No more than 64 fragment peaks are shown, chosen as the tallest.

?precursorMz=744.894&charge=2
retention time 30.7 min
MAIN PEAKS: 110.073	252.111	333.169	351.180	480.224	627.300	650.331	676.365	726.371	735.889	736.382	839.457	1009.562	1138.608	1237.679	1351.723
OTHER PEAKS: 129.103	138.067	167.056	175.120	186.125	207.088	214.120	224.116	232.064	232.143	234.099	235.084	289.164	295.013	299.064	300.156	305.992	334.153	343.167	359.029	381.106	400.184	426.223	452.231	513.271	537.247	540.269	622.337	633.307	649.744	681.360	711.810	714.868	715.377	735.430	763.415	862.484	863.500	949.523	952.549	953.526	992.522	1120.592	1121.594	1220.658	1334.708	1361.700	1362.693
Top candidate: HNVQ(deam)GIIVSNHGGR
ID confidence: 0.99
Modified residues: deamidation on Q4 | Share of listed intensity explained: 93% | Cleavages seen: 13 of 13 | Protein match: 2-Hydroxyacid oxidase 2 (HAO2, Q9NYQ3) | Protein positions: 236-249 | Protein's organism: Homo sapiens | Measured neutral mass: 1487.773 Da | Order taken from the database: none
Annotated peaks:
252.11 b2
1237.68 y12
110.07 Imm-H
736.38 p-NH3++
1138.61 y11
1009.56 y10
839.46 y8
351.18 b3
726.37 y7
333.17 b3-H2O
1351.72 y13
627.30 y6
650.33 b6
735.89 p-H2O++
676.37 y13++
480.22 b4
235.08 b2-NH3
763.42 b7
952.55 y9
622.34 a6
540.27 y5
537.25 b5
214.12 NV internal
862.48 b8
426.22 y4
186.13 NV-CO internal
289.16 y3
633.31 b6-NH3
1334.71 y13-NH3
224.12 a2
1121.59 y11-NH3
175.12 y1
400.18 NVQ(deam)G internal
1220.66 y12-NH3
1120.59 y11-H2O
949.52 b9
334.15 b3-NH3
232.14 y2
452.23 a4
300.16 Q(deam)GI internal
234.10 b2-H2O

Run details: Taxon: Homo sapiens. Digested with trypsin. Fragmentation was carried out by HCD.